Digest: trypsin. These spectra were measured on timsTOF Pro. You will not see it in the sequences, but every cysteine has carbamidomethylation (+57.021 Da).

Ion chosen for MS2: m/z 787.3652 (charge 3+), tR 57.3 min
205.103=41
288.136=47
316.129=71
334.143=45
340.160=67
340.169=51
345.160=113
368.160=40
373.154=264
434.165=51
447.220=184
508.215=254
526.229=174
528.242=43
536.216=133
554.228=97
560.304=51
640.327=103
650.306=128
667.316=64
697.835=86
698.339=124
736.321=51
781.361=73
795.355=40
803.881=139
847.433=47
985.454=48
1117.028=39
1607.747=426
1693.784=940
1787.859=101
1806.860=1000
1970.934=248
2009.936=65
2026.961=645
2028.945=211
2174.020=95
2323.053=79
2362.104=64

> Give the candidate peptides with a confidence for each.
#1 EGFGYLSPDDRTEFWLGNEK (0.99)

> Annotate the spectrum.
b3-18 316.129, b3 334.143, FGY internal 368.160, b4-18 373.154, y4 447.220, a5 526.229, b5-18 536.216, b5 554.228, y5 560.304, y10^2 640.327, b6 667.316, y11^2 697.835, y11^2 13C 698.339, b7-18 736.321, parent-18^3 781.361, y13-17^2 795.355, y13^2 803.881, y16^2 985.454, y14 1693.784, y15 1806.860, y17-17 2009.936, y17 2026.961, y18 2174.020